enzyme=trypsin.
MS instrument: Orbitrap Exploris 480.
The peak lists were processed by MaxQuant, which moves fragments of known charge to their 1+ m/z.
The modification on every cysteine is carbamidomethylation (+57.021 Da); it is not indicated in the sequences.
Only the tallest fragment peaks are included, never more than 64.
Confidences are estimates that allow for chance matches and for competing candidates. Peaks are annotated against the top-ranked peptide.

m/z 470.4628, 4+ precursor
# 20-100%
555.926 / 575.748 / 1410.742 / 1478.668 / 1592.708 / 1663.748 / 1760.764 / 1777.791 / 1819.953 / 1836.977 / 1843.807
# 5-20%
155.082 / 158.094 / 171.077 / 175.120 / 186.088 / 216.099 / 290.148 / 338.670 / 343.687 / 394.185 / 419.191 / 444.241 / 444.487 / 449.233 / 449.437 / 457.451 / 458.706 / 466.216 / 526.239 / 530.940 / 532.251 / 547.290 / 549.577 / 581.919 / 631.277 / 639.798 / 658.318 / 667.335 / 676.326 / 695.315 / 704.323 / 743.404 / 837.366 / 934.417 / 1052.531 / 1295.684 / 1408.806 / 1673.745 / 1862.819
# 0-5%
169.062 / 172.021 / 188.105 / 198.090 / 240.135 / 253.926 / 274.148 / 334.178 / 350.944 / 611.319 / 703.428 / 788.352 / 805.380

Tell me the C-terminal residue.
It is arginine (R).

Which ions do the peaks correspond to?
175.120 is y1 +R; 290.148 is y2 +D; 419.191 is y3 +E; 547.290 is y4 +K; 274.148 is y4(2+); 676.326 is y5 +E; 338.670 is y5(2+); 805.380 is y6 +E; 934.417 is y7 +E; 575.748 is y9(2+) +TD; 639.798 is y10(2+) +K; 704.323 is y11(2+) +E; 1478.668 is y12 +A; 1592.708 is y13 +N; 1663.748 is y14 +A; 1777.791 is y15 +N; 216.099 is b2 +TN; 158.094 is y1-NH3; 658.318 is y5-H2O; 788.352 is y6-NH3; 394.185 is y6-H2O(2+); 458.706 is y7-H2O(2+); 631.277 is y10-NH3(2+); 695.315 is y11-H2O(2+); 1760.764 is y15-NH3; 198.090 is b2-H2O; 188.105 is a2; 466.216 is prec-NH3(4+); 186.088 is int NA

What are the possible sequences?
TNANAEKTDEEEKEDR - secure

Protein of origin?
ATP-dependent RNA helicase DDX19B (DDX19B, Q9UMR2), residues 41 to 56.

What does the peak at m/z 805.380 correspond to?
What appears at m/z 805.380 is y6, namely the last 6 residues (EEKEDR), charge 1+.

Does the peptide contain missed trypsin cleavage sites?
The peptide has 2, after K7 and K13.

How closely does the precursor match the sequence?
The m/z should be 470.4632 in theory, so the error is -1.0 ppm.